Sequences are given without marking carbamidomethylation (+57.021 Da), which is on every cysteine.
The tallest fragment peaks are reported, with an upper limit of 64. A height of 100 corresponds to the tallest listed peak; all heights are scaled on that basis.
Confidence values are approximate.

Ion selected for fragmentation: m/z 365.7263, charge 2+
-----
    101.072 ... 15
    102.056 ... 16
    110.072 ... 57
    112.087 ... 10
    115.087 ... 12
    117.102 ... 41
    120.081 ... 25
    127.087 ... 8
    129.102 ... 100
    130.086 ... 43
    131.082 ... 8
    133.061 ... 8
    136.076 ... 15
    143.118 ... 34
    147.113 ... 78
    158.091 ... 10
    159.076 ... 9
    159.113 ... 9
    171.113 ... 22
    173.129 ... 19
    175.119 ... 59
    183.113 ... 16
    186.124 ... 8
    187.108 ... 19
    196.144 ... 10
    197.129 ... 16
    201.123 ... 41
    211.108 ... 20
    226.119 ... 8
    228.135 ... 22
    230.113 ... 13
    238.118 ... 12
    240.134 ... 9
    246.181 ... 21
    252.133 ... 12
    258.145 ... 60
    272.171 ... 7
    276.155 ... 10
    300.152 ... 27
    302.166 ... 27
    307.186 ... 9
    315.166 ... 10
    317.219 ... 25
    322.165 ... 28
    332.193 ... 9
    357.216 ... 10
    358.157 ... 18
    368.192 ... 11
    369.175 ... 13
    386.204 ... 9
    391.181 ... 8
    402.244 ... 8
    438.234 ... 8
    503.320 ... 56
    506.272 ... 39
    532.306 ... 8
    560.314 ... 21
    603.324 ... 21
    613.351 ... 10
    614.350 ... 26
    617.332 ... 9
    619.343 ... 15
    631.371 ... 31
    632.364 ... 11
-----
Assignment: K[+42.0106]GSVAVK - 0.85; or [+42.0106]-KGSVAVK - 0.15
Elemental formula: C32H59N9O10
Monoisotopic mass: 729.4385 Da
Precursor mass error: -0.6 ppm
Bonds covered: 5 of 6
Precursor neutral mass: 729.438 Da
Assignments (top candidate):
| m/z | ion |
|---|---|
| 147.11 | y1 |
| 246.18 | y2 |
| 317.22 | y3 |
| 503.32 | y5 |
| 228.14 | b2 |
| 315.17 | b3 |
| 129.10 | y1-H2O |
| 130.09 | y1-NH3 |
| 211.11 | b2-NH3 |
| 143.12 | a1 |
| 357.22 | precursor-NH3++ |
| 240.13 | internal SVA-H2O |
| 258.15 | internal SVA |

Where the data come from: Species: Oryza sativa. Conditions of this sample: strain: Zhonghua 11 (japonica); material: seedlings; extract: anti-FLAG immunoprecipitation, in-gel trypsin digest. The instrument used was LTQ Orbitrap Velos.